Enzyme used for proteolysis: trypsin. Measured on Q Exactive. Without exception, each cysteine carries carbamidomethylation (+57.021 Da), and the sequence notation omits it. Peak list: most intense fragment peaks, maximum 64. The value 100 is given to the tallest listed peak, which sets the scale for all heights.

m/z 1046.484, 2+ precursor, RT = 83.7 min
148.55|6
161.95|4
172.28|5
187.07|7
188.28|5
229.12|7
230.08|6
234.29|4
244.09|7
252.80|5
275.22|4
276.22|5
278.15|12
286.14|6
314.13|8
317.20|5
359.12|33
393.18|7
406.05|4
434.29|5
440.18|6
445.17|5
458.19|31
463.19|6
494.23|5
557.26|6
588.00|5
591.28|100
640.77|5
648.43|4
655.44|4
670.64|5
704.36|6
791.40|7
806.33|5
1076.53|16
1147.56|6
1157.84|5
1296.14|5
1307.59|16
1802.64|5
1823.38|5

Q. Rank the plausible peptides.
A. DGGEVVDLCAGDLSIPTDMK
Estimated confidence: 99%

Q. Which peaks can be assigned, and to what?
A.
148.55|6 ?
161.95|4 ?
172.28|5 ?
187.07|7 int(GE)
188.28|5 ?
229.12|7 int(EV)
230.08|6 b3
234.29|4 ?
244.09|7 int(GGE)
252.80|5 ?
275.22|4 ?
276.22|5 ?
278.15|12 y2
286.14|6 int(GEV)
314.13|8 int(PTD)
317.20|5 ?
359.12|33 b4
393.18|7 y3
406.05|4 ?
434.29|5 ?
440.18|6 b5-H2O
445.17|5 int(PTDM)
458.19|31 b5
463.19|6 ?
494.23|5 y4
557.26|6 b6
588.00|5 ?
591.28|100 y5
640.77|5 ?
648.43|4 ?
655.44|4 ?
670.64|5 ?
704.36|6 y6
791.40|7 y7
806.33|5 ?
1076.53|16 y10
1147.56|6 y11
1157.84|5 ?
1296.14|5 ?
1307.59|16 y12
1802.64|5 ?
1823.38|5 ?

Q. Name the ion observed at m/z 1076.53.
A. The peak at m/z 1076.53 is assigned to y10, which represents the last 10 residues (GDLSIPTDMK), charge 1+.